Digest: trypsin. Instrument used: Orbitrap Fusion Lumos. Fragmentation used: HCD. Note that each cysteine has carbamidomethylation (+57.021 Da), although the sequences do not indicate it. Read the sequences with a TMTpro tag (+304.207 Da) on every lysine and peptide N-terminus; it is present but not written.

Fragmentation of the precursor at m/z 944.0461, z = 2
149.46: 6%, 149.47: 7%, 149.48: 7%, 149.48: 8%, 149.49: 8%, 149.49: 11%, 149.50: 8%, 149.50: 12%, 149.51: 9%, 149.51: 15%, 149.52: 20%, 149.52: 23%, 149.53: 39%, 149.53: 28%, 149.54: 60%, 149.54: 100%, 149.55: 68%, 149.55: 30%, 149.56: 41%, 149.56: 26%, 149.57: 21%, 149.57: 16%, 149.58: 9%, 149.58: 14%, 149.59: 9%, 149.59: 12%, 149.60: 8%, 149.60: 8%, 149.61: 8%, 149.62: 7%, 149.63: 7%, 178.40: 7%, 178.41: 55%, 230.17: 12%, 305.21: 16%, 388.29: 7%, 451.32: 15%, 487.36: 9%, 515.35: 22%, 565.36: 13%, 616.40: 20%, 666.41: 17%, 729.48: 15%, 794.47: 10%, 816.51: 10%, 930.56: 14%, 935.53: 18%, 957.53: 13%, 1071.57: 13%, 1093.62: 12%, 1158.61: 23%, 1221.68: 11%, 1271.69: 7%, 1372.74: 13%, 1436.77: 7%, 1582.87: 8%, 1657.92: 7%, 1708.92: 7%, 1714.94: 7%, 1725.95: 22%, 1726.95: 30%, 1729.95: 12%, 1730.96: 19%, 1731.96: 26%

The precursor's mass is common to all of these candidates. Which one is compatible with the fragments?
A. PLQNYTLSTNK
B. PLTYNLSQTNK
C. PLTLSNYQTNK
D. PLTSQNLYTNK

Result: C, PLTLSNYQTNK. Count of matched b and y ions: 7 for A, 11 for B, 17 for C and 9 for D.

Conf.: 0.99
Peak annotations:
* 451.32 = y1
* 565.36 = y2
* 666.41 = y3
* 794.47 = y4
* 957.53 = y5
* 1071.57 = y6
* 1158.61 = y7
* 1271.69 = y8
* 1372.74 = y9
* 515.35 = b2
* 616.40 = b3
* 729.48 = b4
* 816.51 = b5
* 930.56 = b6
* 1093.62 = b7
* 1221.68 = b8
* 1436.77 = b10
* 487.36 = a2
* 935.53 = prec-NH3++
* 305.21 = whole tag